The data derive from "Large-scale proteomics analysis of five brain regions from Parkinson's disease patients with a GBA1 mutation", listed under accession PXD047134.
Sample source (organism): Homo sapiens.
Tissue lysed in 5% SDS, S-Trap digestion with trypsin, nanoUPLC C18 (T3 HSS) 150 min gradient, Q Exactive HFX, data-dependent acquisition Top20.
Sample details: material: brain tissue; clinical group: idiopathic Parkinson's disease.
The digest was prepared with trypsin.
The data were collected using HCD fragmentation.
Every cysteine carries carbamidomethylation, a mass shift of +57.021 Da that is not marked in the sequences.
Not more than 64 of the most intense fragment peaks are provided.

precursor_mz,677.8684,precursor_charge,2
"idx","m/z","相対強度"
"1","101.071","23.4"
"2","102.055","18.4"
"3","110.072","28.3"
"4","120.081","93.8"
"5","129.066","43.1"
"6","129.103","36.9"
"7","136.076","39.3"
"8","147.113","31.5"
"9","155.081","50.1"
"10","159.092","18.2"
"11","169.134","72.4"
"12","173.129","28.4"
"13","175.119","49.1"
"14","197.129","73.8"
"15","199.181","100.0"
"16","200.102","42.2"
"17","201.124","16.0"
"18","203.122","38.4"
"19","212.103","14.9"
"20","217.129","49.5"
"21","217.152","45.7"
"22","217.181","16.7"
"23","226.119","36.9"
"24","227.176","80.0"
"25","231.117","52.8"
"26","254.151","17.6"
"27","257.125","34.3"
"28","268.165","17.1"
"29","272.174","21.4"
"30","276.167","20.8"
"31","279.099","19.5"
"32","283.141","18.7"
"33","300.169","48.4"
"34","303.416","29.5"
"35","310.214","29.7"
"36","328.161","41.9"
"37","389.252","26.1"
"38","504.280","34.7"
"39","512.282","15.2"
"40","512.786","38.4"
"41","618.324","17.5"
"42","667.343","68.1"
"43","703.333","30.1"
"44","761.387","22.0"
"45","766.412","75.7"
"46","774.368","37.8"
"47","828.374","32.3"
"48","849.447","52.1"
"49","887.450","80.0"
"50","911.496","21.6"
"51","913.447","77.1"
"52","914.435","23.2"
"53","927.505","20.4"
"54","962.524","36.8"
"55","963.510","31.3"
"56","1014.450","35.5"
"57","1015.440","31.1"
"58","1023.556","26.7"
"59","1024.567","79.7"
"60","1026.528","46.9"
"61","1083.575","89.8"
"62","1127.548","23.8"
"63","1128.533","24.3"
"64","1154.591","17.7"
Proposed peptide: ASIPVIAYYETK - good
Modified residues: none; Chemical formula: C64H99N13O19; Monoisotopic mass: 1353.7180 Da; Bonds covered: 5 of 11; Observed mass: 1353.722 Da; Order taken from the database: A1-I3, P4-V5, Y8-T11
Ion assignments:
102.055: imm(E)
129.103: y1-H2O
136.076: imm(Y)
147.113: y1
254.151: b3-H2O
703.333: y5
774.368: y6
887.450: y7
1083.575: y9